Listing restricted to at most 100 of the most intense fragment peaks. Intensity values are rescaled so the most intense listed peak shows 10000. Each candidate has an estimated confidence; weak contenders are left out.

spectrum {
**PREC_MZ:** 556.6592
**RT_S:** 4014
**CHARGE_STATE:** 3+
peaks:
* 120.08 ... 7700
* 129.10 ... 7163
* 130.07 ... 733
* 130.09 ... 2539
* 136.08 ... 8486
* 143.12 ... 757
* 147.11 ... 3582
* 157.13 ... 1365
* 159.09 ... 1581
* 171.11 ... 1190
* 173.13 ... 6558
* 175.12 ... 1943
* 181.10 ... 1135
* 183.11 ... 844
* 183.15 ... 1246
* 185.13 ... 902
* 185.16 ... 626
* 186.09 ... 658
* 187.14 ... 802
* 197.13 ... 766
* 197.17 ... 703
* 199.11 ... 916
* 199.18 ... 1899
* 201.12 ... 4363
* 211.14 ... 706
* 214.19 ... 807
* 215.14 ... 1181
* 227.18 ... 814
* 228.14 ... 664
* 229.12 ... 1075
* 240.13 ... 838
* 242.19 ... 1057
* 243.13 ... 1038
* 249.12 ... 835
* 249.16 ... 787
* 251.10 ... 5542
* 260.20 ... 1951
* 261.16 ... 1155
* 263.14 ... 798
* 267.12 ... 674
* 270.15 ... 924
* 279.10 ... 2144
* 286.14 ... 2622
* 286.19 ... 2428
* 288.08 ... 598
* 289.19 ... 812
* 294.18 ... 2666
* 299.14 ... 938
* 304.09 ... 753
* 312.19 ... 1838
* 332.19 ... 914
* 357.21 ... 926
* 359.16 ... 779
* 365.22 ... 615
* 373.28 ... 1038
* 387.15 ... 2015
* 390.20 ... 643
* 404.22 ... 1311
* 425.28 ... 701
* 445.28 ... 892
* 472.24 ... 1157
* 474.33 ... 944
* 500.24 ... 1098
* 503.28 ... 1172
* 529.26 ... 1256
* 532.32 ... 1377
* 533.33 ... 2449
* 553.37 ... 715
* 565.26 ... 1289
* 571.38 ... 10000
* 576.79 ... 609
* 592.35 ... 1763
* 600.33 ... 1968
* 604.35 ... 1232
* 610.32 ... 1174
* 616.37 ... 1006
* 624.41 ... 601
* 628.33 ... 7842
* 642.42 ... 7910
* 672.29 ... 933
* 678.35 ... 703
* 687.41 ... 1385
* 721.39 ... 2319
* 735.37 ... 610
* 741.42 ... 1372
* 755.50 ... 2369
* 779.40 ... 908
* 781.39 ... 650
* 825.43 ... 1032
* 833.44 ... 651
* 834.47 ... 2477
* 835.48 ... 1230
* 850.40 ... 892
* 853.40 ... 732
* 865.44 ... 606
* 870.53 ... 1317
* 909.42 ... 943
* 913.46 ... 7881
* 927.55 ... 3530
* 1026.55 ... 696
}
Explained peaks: y1-18 (129.10), y1-17 (130.09), y1 (147.11), a2 (173.13), b2-18 (183.11), y3^2 (187.14), b2 (201.12), y2-18 (242.19), y2 (260.20), int. APT (270.15), int. LGD (286.14), y5^2 (286.19), int. PTI-18 (294.18), int. PTI (312.19), y3 (373.28), int. PTIL (425.28), y4 (474.33), y5-18 (553.37), y5 (571.38), y6-18 (624.41), b6 (628.33), y6 (642.42), b7 (741.42), y7 (755.50), y8 (870.53), b9 (913.46), y9 (927.55), b10 (1026.55)
Ranking:
1. SIRDGVLGDIAPTILK	99%
Chemical formula: C74H130N20O23; Precursor mass error: -3.6 ppm; Explained intensity: 47%; Bonds covered: 11 of 15; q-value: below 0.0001
Looks chimeric with: DYLEFLNAK [z=2] - b2 (279.10), y3 (332.19), y4 (445.28), y5 (592.35), y6 (721.39), y7 (834.47)

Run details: Sample species: Maribacter sp. MAR_2009_72. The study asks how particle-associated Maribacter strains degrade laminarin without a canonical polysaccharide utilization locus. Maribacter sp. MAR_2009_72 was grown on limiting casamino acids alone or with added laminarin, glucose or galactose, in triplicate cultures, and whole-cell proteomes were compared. Sample details: strain: MAR_2009_72 (DSM 29384); material: cells; medium: HaHa_100V with 0.3 g/L casamino acids; treatment: galactose; dose: 2 g/L; time: harvest at OD600 0.25. Digested with trypsin. The instrument in this experiment was Q Exactive HF; ions were fragmented by HCD.